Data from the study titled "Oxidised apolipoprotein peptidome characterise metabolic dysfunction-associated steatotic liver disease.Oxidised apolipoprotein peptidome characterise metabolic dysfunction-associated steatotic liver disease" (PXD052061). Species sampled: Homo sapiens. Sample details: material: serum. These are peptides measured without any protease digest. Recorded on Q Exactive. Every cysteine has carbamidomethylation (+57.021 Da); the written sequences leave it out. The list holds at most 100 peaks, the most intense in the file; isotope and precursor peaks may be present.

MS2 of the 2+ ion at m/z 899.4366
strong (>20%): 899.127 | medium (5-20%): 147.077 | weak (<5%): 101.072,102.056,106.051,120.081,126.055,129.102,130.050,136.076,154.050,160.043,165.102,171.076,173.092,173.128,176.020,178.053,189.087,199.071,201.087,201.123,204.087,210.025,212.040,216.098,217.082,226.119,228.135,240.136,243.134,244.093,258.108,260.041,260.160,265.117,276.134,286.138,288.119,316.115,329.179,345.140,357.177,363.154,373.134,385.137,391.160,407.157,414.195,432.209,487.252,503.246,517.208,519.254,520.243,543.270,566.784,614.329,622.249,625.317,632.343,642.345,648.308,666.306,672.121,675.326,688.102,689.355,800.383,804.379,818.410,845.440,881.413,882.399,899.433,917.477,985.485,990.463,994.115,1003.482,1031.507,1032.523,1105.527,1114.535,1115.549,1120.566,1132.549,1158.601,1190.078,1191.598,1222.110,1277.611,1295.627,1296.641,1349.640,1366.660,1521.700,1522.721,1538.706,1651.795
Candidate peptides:
* FQDKLGEVNTYAGDLQ, high
Mods: none; Error: +0.3 ppm; Share of listed intensity explained: 26%; Bonds covered: 13 of 15; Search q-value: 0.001; Taxon: Homo sapiens
Peaks accounted for: 147.077 is y1 +Q, 260.160 is y2 +L, 432.209 is y4 +GD, 503.246 is y5 +A, 666.306 is y6 +Y, 881.413 is y8 +NT, 276.134 is b2 +FQ, 391.160 is b3 +D, 519.254 is b4 +K, 632.343 is b5 +L, 689.355 is b6 +G, 818.410 is b7 +E, 917.477 is b8 +V, 1031.507 is b9 +N, 1132.549 is b10 +T, 566.784 is b10 2+, 1295.627 is b11 +Y, 648.308 is b11 2+, 1366.660 is b12 +A, 1538.706 is b14 +GD, 1651.795 is b15 +L, 130.050 is y1-NH3, 243.134 is y2-NH3, 357.177 is y3-H2O, 414.195 is y4-H2O, 614.329 is b5-H2O, 800.383 is b7-H2O, 1114.535 is b10-H2O, 1277.611 is b11-H2O, 1349.640 is b12-NH3, 675.326 is b12-NH3 2+, 1521.700 is b14-NH3, 899.433 is parent 2+, 216.098 is NT internal, 244.093 is QD internal, 265.117 is TY internal, 286.138 is GEV internal, 407.157 is YAGD internal, 101.072 is immonium Q, 102.056 is immonium E, 120.081 is immonium F, 136.076 is immonium Y, 1296.641 is b11 iso1